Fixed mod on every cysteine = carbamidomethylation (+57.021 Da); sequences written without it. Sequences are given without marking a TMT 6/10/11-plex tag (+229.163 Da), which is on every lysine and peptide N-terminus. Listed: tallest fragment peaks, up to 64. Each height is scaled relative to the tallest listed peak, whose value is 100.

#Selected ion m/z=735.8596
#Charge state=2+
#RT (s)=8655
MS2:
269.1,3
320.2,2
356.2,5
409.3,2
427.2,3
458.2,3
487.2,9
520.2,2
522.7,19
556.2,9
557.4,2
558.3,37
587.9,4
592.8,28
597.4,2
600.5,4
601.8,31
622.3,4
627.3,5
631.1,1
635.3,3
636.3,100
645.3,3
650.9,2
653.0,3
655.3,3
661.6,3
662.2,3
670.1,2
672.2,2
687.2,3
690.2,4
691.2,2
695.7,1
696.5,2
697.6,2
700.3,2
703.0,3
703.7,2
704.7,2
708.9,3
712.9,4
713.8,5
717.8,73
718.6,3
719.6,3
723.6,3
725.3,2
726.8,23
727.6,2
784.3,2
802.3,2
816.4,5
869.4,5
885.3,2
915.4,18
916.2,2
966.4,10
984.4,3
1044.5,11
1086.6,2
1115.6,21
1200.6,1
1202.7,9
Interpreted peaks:
269.1,y2
356.2,y3
427.2,y4
556.2,y5
655.3,y6
784.3,y7
458.2,b2
816.4,b5
915.4,b6
1044.5,b7
1115.6,b8
1202.7,b9
726.8,precursor-H2O(2+)
916.2,b6 M+1
Peptide: IDTQEVEASSY
Probability: 0.99
Alternatives: none
PTMs: only the fixed ones
Molecular formula: C60[13C]4H100N13[15N]O25
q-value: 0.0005
Specificity: one end was not made by the enzyme

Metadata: Sample origin: Rattus norvegicus. Proteolytic enzyme: trypsin. Note that the data were acquired on Orbitrap Fusion Lumos with CID fragmentation. Expect fragment mass errors of up to 0.5 m/z.